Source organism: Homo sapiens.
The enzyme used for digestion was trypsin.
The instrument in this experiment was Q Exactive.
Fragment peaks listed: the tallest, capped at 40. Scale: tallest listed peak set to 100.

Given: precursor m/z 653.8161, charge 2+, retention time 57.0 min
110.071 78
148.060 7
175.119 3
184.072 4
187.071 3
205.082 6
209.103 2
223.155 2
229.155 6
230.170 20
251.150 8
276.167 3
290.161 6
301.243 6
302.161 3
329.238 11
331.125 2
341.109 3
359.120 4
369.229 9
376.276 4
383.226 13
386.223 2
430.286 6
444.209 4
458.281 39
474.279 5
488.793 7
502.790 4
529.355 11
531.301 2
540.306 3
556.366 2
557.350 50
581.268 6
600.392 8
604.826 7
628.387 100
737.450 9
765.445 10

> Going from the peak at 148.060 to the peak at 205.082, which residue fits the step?
The gap comes to 57.022. The residue that fits is glycine (G), residue mass 57.021.

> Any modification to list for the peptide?
Yes, it is modified: a TMT 6/10/11-plex tag on the N-terminus and phosphorylation on S7.

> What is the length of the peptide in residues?
The peptide has 10 residues.

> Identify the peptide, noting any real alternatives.
(tmt)-VEVAHIS(ph)GGE
Certainty: 0.99

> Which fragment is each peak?
110.07 immonium H | 148.06 y1 | 187.07 y2-H2O | 205.08 y2 | 209.10 AH internal | 223.16 HI-CO internal | 230.17 cleaved tag | 251.15 HI internal | 301.24 a1 | 329.24 b1 | 331.13 y4-H3PO4 | 383.23 b5++ | 430.29 a2 | 444.21 y5-H3PO4 | 458.28 b2 | 474.28 b7-H3PO4++ | 502.79 b8-H3PO4++ | 529.36 a3 | 531.30 b9-H3PO4++ | 557.35 b3 | 581.27 y6-H3PO4 | 600.39 a4 | 604.83 precursor-H3PO4++ | 628.39 b4 | 737.45 a5 | 765.45 b5

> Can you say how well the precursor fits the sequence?
The error is +0.6 ppm relative to the theoretical m/z of 653.8157.

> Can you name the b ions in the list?
b1, b2, b3, b4 and b5.

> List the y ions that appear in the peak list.
y1 and y2.

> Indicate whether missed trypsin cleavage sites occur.
The peptide contains none.